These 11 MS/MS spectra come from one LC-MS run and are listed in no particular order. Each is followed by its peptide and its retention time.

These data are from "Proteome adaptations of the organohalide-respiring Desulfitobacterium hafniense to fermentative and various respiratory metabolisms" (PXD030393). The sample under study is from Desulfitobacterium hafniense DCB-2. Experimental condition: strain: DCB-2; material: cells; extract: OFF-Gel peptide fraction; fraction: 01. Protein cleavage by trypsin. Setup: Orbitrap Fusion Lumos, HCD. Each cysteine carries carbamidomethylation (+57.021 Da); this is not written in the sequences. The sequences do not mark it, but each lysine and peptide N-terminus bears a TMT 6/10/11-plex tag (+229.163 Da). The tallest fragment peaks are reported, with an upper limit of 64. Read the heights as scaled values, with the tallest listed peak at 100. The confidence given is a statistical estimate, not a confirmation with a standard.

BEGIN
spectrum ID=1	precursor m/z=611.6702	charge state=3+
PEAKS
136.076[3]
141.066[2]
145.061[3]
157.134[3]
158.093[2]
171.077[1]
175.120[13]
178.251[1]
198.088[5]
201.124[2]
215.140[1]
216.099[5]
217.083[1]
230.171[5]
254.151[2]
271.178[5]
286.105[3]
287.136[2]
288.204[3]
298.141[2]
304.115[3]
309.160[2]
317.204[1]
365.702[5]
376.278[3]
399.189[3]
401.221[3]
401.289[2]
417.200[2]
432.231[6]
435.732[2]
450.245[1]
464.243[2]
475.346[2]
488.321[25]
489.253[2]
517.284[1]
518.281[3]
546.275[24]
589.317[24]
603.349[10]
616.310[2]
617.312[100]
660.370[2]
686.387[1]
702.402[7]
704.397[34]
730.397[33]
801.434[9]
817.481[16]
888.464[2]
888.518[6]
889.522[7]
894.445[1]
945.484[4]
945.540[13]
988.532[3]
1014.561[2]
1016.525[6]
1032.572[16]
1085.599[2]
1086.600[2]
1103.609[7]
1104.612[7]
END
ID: SDGGAIASGAITDSLIR (0.99)
Explained peaks:
ion	m/z
int. SG	145.06
y(1)-NH3+	158.09
y(1)+	175.12
int. ASG-H2O	198.09
int. SL	201.12
int. IT	215.14
int. ASG	216.10
int. TD	217.08
tag ion	230.17
y(2)-NH3+	271.18
int. TDS-H2O	286.11
int. ASGA	287.14
y(2)+	288.20
int. TDS	304.12
b(1)+	317.20
y(3)+	401.29
int. ITDS	417.20
b(2)+	432.23
y(4)+	488.32
b(3)+	489.25
a(4)+	518.28
b(4)+	546.28
a(5)+	589.32
y(5)+	603.35
b(5)+	617.31
y(6)-H2O+	686.39
a(6)+	702.40
y(6)+	704.40
b(6)+	730.40
b(7)+	801.43
y(7)+	817.48
b(8)+	888.46
y(8)+	888.52
y(8)+ 13C	889.52
b(9)+	945.48
y(9)+	945.54
a(10)+	988.53
y(10)-H2O+	1014.56
b(10)+	1016.53
y(10)+	1032.57
y(11)-H2O+	1085.60
y(11)-H2O+ 13C	1086.60
y(11)+	1103.61
y(11)+ 13C	1104.61
tR = 91.2 min

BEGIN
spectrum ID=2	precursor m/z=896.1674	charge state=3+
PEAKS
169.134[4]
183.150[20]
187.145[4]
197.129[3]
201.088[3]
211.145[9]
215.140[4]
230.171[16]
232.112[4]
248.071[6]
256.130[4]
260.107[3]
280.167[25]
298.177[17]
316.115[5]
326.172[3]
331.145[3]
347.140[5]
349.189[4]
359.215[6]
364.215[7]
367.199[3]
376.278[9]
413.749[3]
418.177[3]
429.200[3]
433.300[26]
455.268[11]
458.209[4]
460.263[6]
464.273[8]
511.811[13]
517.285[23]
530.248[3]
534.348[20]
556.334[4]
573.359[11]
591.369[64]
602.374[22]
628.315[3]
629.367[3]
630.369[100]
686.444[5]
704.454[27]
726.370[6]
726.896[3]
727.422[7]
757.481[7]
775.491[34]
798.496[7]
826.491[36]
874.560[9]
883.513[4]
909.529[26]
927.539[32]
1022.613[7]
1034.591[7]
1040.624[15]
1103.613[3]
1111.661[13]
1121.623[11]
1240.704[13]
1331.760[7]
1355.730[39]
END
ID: ETGLPVTLAEDPISCVALGTGK (0.99)
Explained peaks:
ion	m/z
int. PV-CO	169.13
int. LP-CO	183.15
int. TL-CO	187.15
int. PV	197.13
int. AE	201.09
int. LP	211.15
int. TL	215.14
tag ion	230.17
int. CV-CO	232.11
int. SC	248.07
int. CV	260.11
int. PVT-H2O	280.17
int. PVT	298.18
int. AED	316.12
int. DPI	326.17
int. CVA	331.15
int. SCV	347.14
b(1)+	359.22
y(1)+	376.28
int. SCVA	418.18
int. LAED	429.20
y(2)+	433.30
int. PISC	458.21
b(2)+	460.26
b(3)+	517.29
y(3)+	534.35
y(4)-H2O+	573.36
y(4)+	591.37
a(4)+	602.37
int. PISCVA	628.32
b(4)+	630.37
y(5)-H2O+	686.44
y(5)+	704.45
b(5)+	727.42
y(6)-H2O+	757.48
y(6)+	775.49
a(6)+	798.50
b(6)+	826.49
y(7)+	874.56
b(7)-H2O+	909.53
b(7)+	927.54
b(8)-H2O+	1022.61
y(8)+	1034.59
b(8)+	1040.62
y(9)-H2O+	1103.61
b(9)+	1111.66
y(9)+	1121.62
b(10)+	1240.70
y(11)+	1331.76
b(11)+	1355.73
tR = 114.8 min

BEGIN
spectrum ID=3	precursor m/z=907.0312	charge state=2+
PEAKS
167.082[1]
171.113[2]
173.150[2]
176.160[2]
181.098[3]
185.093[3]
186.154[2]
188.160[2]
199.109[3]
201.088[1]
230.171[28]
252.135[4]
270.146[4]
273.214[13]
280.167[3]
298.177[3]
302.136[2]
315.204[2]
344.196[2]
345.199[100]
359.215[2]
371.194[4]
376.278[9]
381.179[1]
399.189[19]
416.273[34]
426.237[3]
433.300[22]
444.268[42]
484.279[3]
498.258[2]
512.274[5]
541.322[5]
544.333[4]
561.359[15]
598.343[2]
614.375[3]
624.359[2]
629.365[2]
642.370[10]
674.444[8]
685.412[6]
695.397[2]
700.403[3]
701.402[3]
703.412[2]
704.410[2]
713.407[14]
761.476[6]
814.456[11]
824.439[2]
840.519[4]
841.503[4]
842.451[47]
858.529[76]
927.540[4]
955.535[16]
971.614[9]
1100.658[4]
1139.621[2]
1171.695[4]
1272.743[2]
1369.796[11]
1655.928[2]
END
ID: DVPTAEIPSLQGK (0.99)
Explained peaks:
ion	m/z
int. PS-H2O	167.08
int. PT-CO	171.11
int. PT-H2O	181.10
int. PS	185.09
int. PT	199.11
int. AE	201.09
tag ion	230.17
int. PTA-H2O	252.14
int. PTA	270.15
int. VPT-H2O	280.17
int. VPT	298.18
int. TAE	302.14
b(1)+	345.20
y(1)+	376.28
int. PTAE	399.19
a(2)+	416.27
int. PSLQ	426.24
y(2)+	433.30
b(2)+	444.27
int. PTAEI	512.27
b(3)+	541.32
y(3)-NH3+	544.33
y(3)+	561.36
a(4)+	614.38
b(4)-H2O+	624.36
b(4)+	642.37
y(4)+	674.44
a(5)+	685.41
b(5)-H2O+	695.40
b(5)+	713.41
y(5)+	761.48
a(6)+	814.46
b(6)-H2O+	824.44
y(6)-H2O+	840.52
y(6)-NH3+	841.50
b(6)+	842.45
y(6)+	858.53
a(7)+	927.54
b(7)+	955.54
y(7)+	971.61
y(8)+	1100.66
b(9)+	1139.62
y(9)+	1171.70
y(10)+	1272.74
y(11)+	1369.80
tR = 90.0 min

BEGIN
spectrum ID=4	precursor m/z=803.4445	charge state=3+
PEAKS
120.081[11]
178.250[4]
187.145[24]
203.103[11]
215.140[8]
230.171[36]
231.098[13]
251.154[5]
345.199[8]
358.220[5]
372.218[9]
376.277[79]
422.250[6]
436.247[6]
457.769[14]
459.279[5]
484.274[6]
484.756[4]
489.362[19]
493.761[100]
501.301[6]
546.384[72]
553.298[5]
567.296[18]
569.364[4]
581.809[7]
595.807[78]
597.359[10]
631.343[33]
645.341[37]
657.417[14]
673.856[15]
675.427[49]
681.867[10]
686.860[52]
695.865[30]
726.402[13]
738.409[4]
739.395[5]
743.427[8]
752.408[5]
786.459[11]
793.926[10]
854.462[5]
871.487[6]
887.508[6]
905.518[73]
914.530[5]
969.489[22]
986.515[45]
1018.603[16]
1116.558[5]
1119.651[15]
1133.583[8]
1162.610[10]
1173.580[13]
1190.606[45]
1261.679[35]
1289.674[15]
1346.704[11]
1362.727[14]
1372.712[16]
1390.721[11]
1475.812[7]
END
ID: DRIEQDFGVTITEEGIK (0.99)
Explained peaks:
ion	m/z
immonium F	120.08
int. TI-CO	187.15
int. TE-CO	203.10
int. TI	215.14
tag ion	230.17
int. TE	231.10
b(2)++	251.15
b(1)+	345.20
b(4)++	372.22
y(1)+	376.28
b(5)++	436.25
b(2)-NH3+	484.27
b(6)-H2O++	484.76
y(2)+	489.36
b(6)++	493.76
b(2)+	501.30
y(3)+	546.38
b(7)++	567.30
b(8)++	595.81
b(3)-NH3+	597.36
b(9)++	645.34
y(4)-H2O+	657.42
y(4)+	675.43
b(10)-H2O++	686.86
b(10)++	695.87
b(4)-NH3+	726.40
b(4)+	743.43
b(11)++	752.41
y(5)-H2O+	786.46
b(12)-H2O++	793.93
b(5)-NH3+	854.46
b(5)+	871.49
y(6)-H2O+	887.51
y(6)+	905.52
b(6)-NH3+	969.49
b(6)+	986.52
y(7)+	1018.60
b(7)-NH3+	1116.56
y(8)+	1119.65
b(7)+	1133.58
a(8)+	1162.61
b(8)-NH3+	1173.58
b(8)+	1190.61
a(9)+	1261.68
b(9)+	1289.67
a(10)+	1362.73
b(10)-H2O+	1372.71
b(10)+	1390.72
tR = 93.4 min

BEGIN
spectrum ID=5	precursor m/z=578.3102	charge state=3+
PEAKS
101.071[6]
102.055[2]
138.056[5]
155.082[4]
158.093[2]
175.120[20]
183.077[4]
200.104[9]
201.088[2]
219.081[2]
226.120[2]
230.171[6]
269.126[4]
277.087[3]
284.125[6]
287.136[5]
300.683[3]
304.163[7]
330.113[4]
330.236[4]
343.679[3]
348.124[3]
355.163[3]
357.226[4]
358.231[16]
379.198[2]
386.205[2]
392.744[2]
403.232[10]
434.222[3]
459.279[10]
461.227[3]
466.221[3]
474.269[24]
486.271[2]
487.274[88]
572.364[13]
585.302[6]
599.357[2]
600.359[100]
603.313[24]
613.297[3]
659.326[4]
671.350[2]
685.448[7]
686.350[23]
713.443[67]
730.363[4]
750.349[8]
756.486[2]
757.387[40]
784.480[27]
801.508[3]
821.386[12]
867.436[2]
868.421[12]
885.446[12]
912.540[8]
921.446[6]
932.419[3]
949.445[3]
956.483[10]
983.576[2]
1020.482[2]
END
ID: QELLAQAM(ox)EAVER (0.99)
Explained peaks:
ion	m/z
immonium Q	101.07
immonium E	102.06
y(1)-NH3+	158.09
y(1)+	175.12
int. EA-H2O	183.08
int. AQ	200.10
int. EA	201.09
int. AM(ox)	219.08
tag ion	230.17
int. M(ox)E	277.09
y(2)-NH3+	287.14
y(2)+	304.16
int. AM(ox)E-H2O	330.11
a(1)+	330.24
int. AM(ox)E	348.12
b(1)+	358.23
y(3)-NH3+	386.21
y(3)+	403.23
a(2)+	459.28
y(8)-H2O++	466.22
y(4)+	474.27
b(2)+	487.27
a(3)+	572.36
y(5)-H2O+	585.30
b(3)+	600.36
y(5)+	603.31
a(4)+	685.45
y(6)-CH4SO+	686.35
b(4)+	713.44
y(6)+	750.35
a(5)+	756.49
y(7)-CH4SO+	757.39
b(5)+	784.48
y(7)+	821.39
y(8)-CH4SO+	885.45
b(6)+	912.54
y(8)-NH3+	932.42
y(8)+	949.45
y(9)-CH4SO+	956.48
b(7)+	983.58
y(9)+	1020.48
tR = 91.3 min

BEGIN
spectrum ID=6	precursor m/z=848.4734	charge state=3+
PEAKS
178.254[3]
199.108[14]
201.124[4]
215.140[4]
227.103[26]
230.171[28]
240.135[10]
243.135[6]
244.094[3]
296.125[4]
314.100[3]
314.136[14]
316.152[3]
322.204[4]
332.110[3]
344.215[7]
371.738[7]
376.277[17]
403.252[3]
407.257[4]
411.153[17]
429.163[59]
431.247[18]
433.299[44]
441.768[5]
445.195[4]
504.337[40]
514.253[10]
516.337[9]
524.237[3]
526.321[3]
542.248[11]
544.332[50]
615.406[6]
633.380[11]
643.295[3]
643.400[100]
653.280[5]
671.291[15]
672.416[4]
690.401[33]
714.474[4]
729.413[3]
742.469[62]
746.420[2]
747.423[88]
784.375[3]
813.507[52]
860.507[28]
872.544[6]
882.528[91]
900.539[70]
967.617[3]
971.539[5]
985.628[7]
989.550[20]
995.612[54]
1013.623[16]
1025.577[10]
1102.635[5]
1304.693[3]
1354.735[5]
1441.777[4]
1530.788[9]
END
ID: NSLVVASIPESDIEIGGEAGK (0.99)
Explained peaks:
ion	m/z
int. PE-CO	199.11
int. SL	201.12
int. IE-CO	215.14
int. PE	227.10
tag ion	230.17
int. IE	243.14
int. GGE	244.09
int. PES-H2O	296.13
int. ESD-H2O	314.10
int. PES	314.14
int. SDI	316.15
int. ESD	332.11
b(1)+	344.22
y(1)+	376.28
a(2)+	403.25
int. PESD	429.16
b(2)+	431.25
y(2)+	433.30
int. ESDI	445.20
y(3)+	504.34
a(3)+	516.34
b(3)-H2O+	526.32
int. PESDI	542.25
b(3)+	544.33
a(4)+	615.41
y(4)+	633.38
b(4)+	643.40
int. PESDIE	671.29
y(5)+	690.40
a(5)+	714.47
y(6)-H2O+	729.41
b(5)+	742.47
y(6)+	747.42
b(6)+	813.51
y(7)+	860.51
a(7)+	872.54
b(7)-H2O+	882.53
b(7)+	900.54
y(8)-H2O+	971.54
a(8)+	985.63
y(8)+	989.55
b(8)-H2O+	995.61
b(8)+	1013.62
y(9)+	1102.64
y(11)+	1304.69
b(12)+	1441.78
y(13)+	1530.79
tR = 102.0 min

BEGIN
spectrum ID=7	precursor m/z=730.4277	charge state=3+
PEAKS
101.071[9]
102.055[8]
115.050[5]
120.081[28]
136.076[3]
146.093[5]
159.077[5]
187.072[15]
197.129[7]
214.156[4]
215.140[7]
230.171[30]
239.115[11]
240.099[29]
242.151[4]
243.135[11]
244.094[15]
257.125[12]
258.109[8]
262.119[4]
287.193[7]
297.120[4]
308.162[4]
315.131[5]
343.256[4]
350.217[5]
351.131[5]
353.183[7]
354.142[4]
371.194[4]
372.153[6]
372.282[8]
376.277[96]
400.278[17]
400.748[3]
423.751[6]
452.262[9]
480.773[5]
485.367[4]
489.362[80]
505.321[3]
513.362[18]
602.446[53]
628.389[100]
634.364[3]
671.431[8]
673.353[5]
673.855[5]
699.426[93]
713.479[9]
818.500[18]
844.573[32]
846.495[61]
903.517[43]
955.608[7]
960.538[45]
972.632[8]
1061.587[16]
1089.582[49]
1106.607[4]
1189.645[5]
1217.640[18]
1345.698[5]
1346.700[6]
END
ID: GLLDAFGGEQQLELLK (0.99)
Explained peaks:
ion	m/z
immonium Q	101.07
immonium E	102.06
int. GG	115.05
immonium F	120.08
int. DA-CO	159.08
int. DA	187.07
int. QL-CO	214.16
int. LE-CO	215.14
tag ion	230.17
int. EQ-H2O	240.10
int. QL	242.15
int. LE	243.14
int. GGE	244.09
int. QQ	257.13
int. EQ	258.11
int. FGG	262.12
b(1)+	287.19
int. GEQ-H2O	297.12
int. GEQ	315.13
int. QLE-H2O	353.18
int. QLE	371.19
int. GGEQ	372.15
a(2)+	372.28
y(1)+	376.28
b(2)+	400.28
a(3)+	485.37
y(2)+	489.36
b(3)+	513.36
y(3)+	602.45
b(4)+	628.39
a(5)+	671.43
b(5)+	699.43
y(4)-H2O+	713.48
a(6)+	818.50
y(5)+	844.57
b(6)+	846.50
b(7)+	903.52
y(6)-NH3+	955.61
b(8)+	960.54
y(6)+	972.63
a(9)+	1061.59
b(9)+	1089.58
a(10)+	1189.65
b(10)+	1217.64
b(11)+	1345.70
b(11)+ 13C	1346.70
tR = 120.4 min

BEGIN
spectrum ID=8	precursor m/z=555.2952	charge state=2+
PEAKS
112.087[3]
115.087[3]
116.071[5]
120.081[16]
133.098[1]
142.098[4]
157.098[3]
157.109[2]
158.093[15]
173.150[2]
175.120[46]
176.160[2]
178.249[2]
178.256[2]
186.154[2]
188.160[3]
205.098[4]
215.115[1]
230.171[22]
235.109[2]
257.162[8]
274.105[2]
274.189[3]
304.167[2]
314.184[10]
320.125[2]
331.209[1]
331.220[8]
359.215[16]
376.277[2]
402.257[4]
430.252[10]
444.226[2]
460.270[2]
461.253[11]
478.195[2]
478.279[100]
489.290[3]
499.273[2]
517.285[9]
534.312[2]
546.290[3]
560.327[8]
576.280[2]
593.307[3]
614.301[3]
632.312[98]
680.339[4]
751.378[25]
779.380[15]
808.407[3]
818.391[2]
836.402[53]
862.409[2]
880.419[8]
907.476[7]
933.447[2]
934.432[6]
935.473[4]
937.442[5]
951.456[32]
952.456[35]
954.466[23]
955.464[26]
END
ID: EASDFGVR (0.99)
Explained peaks:
ion	m/z
immonium R-NH3	112.09
immonium F	120.08
int. GV	157.10
y(1)-H2O+	157.11
y(1)-NH3+	158.09
y(1)+	175.12
int. FG	205.10
tag ion	230.17
y(2)-NH3+	257.16
int. ASD	274.11
y(2)+	274.19
int. FGV	304.17
y(3)-NH3+	314.18
int. DFG	320.13
y(3)+	331.21
a(1)+	331.22
b(1)+	359.22
a(2)+	402.26
b(2)+	430.25
y(4)-H2O+	460.27
y(4)-NH3+	461.25
y(4)+	478.28
a(3)+	489.29
b(3)-H2O+	499.27
b(3)+	517.29
precursor-H2O++	546.29
y(5)-NH3+	576.28
y(5)+	593.31
b(4)-H2O+	614.30
b(4)+	632.31
y(6)+	680.34
y(7)+	751.38
b(5)+	779.38
a(6)+	808.41
b(6)-H2O+	818.39
b(6)+	836.40
a(7)+	907.48
b(7)+	935.47
tR = 63.3 min

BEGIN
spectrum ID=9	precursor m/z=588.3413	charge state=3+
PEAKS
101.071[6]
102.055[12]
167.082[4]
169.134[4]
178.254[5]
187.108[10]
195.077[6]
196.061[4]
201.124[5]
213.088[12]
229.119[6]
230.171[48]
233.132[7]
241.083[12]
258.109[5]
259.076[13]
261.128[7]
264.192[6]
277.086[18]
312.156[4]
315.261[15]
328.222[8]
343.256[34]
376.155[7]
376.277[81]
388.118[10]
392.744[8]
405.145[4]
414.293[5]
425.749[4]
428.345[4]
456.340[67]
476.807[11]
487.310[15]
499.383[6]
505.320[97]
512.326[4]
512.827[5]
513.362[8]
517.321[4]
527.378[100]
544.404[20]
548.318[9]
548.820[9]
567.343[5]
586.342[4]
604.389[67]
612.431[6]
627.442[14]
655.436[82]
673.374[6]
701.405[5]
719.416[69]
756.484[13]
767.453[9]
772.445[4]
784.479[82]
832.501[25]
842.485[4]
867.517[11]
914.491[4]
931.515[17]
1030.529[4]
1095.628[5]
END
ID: ILAQEM(ox)LDVEK (0.99)
Explained peaks:
ion	m/z
immonium Q	101.07
immonium E	102.06
int. LD-CO	201.12
int. LD	229.12
tag ion	230.17
int. M(ox)L-CO	233.13
int. QE	258.11
int. EM(ox)-H2O	259.08
int. M(ox)L	261.13
int. EM(ox)	277.09
a(1)+	315.26
b(1)+	343.26
int. M(ox)LD	376.16
y(1)+	376.28
int. QEM(ox)	405.15
a(2)+	428.35
b(2)+	456.34
y(2)-H2O+	487.31
a(3)+	499.38
y(2)+	505.32
b(3)+	527.38
y(3)+	604.39
a(4)+	627.44
b(4)+	655.44
y(4)-H2O+	701.41
y(4)+	719.42
a(5)+	756.48
b(5)-NH3+	767.45
b(5)+	784.48
y(5)+	832.50
b(6)-CH4SO+	867.52
b(6)-NH3+	914.49
b(6)+	931.52
b(8)-CH4SO+	1095.63
tR = 90.3 min

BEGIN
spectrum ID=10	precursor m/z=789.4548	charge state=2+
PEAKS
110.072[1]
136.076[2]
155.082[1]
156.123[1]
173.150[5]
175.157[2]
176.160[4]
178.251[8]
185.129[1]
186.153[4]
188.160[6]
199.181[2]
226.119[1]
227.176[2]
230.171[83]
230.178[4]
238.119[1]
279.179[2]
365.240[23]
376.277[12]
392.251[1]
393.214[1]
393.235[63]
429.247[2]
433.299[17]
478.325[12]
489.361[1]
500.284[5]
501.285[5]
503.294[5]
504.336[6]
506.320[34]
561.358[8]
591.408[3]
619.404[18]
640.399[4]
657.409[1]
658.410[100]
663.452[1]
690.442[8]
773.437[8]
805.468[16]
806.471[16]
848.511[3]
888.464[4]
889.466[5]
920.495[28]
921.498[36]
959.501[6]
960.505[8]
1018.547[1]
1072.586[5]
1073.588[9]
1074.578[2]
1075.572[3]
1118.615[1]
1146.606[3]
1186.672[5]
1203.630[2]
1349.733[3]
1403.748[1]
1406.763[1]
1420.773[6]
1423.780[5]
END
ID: YILADDPGAGK (0.99)
Explained peaks:
ion	m/z
immonium Y	136.08
int. PG	155.08
int. LA	185.13
int. IL-CO	199.18
int. PGA	226.12
int. IL	227.18
tag ion	230.17
a(1)+	365.24
y(1)+	376.28
b(1)+	393.24
y(2)+	433.30
a(2)+	478.33
y(3)+	504.34
b(2)+	506.32
y(4)+	561.36
a(3)+	591.41
b(3)+	619.40
y(5)+	658.41
b(4)+	690.44
y(6)+	773.44
b(5)+	805.47
b(5)+ 13C	806.47
y(7)+	888.46
b(6)+	920.50
y(8)+	959.50
y(9)+	1072.59
b(8)+	1074.58
tR = 82.9 min

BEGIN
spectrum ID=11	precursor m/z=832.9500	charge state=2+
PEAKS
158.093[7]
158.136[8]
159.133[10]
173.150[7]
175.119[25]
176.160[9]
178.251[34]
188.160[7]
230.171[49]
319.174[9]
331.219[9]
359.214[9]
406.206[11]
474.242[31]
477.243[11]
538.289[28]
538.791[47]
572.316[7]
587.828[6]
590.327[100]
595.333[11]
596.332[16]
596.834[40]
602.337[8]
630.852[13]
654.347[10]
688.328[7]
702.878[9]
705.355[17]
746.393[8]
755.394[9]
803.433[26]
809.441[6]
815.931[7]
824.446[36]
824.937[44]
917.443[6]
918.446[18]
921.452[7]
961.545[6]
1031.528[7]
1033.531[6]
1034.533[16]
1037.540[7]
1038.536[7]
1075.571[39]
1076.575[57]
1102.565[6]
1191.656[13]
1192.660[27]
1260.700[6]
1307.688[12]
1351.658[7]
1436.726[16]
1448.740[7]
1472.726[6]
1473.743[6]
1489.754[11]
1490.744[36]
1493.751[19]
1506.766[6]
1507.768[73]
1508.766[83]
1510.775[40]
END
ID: EDKEDIASGSR (0.99)
Explained peaks:
ion	m/z
y(1)-NH3+	158.09
y(1)+	175.12
tag ion	230.17
y(3)+	319.17
a(1)+	331.22
b(1)+	359.21
y(4)+	406.21
b(2)+	474.24
y(5)+	477.24
b(5)++	538.29
y(6)-H2O+	572.32
y(6)+	590.33
y(9)++	596.33
int. DKE	602.34
y(7)-NH3+	688.33
y(7)+	705.36
b(5)+	1075.57
y(9)+	1191.66
b(10)-NH3+	1473.74
tR = 53.7 min